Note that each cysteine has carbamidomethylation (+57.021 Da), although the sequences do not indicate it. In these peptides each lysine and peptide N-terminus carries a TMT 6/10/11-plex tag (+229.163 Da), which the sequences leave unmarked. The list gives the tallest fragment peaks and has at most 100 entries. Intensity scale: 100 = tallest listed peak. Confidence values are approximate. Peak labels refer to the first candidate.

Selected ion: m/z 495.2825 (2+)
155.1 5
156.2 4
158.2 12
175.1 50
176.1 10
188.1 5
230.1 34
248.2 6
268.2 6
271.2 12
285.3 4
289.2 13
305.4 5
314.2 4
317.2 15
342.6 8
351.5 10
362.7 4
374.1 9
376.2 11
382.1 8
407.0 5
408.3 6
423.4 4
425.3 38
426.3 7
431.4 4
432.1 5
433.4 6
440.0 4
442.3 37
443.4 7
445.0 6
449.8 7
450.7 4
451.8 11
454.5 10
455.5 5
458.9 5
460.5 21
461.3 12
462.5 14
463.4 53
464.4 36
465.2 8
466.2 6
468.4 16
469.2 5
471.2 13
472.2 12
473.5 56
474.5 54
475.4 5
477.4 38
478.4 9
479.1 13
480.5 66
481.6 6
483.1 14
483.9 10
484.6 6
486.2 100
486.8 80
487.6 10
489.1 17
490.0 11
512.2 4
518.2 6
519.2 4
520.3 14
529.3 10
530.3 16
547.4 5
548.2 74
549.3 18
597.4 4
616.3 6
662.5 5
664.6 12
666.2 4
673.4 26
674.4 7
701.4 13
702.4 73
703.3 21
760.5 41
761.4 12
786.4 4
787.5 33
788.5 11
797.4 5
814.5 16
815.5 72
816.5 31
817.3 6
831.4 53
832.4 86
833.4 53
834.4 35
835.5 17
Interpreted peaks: 175.1 [y1]; 442.3 [y4]; 529.3 [y5]; 616.3 [y6]; 673.4 [y7]; 317.2 [b1]; 374.1 [b2]; 461.3 [b3]; 548.2 [b4]; 702.4 [b6]; 815.5 [b7]; 271.2 [y2-NH3]; 530.3 [b4-H2O]; 797.4 [b7-H2O]; 289.2 [a1]; 520.3 [a4]; 486.2 [prec-H2O 2+]; 549.3 [b4 iso1]; 703.3 [b6 iso1]; 816.5 [b7 iso1]
Top candidate: SGSSPGLR
Match probability: 0.99
Monoisotopic mass: 988.5504 Da
Intensity explained: 32%
Bonds covered: 6 of 7
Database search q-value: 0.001
Residues the ladder does not order: P5-G6

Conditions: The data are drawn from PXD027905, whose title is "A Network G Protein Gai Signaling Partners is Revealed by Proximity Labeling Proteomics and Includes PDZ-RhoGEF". The sample was obtained from Homo sapiens. Proteins were cut into peptides with trypsin. Fragmentation was carried out by CID, with Orbitrap Fusion as the instrument. MS2 resolution: low (0.5 m/z tolerance).